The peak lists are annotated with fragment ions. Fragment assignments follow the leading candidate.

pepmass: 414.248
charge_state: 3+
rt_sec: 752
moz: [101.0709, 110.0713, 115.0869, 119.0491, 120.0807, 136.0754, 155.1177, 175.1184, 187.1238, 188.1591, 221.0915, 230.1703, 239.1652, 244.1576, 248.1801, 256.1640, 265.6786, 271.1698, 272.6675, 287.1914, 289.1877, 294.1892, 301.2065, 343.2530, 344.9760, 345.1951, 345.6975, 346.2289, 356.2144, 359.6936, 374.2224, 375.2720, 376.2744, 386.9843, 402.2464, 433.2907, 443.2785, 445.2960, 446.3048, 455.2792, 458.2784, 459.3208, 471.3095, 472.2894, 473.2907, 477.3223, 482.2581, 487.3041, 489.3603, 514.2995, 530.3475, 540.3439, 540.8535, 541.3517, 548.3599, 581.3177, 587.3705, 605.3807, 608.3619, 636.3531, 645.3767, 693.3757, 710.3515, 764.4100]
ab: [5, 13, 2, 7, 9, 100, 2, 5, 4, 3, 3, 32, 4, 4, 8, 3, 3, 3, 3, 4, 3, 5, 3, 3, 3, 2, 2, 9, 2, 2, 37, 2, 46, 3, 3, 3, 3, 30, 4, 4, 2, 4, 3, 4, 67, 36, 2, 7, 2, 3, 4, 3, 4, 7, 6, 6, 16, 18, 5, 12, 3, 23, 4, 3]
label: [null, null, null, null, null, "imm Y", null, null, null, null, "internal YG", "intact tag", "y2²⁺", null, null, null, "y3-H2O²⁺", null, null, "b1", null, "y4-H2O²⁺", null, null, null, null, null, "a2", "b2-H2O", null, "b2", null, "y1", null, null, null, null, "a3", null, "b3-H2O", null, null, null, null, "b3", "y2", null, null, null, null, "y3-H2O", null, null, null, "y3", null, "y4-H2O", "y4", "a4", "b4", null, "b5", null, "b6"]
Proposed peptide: [+229.1629]-GSVYGATK[+229.1629] (very high)
Calculated mass: 1239.7229 Da
Cleavages seen: 7 of 7
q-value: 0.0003
Neutral mass: 1239.722 Da

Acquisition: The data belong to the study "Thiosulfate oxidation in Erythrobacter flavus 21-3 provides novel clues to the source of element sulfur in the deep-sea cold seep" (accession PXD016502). The sample is from Qipengyuania flava. Recorded for this sample: strain: 21-3; genome: CP032228; material: cells; genotype: wild type; medium: 2216E marine broth in artificial seawater. Digestion protease: trypsin. The fragmentation method was HCD, and the measurements were made on Q Exactive Plus.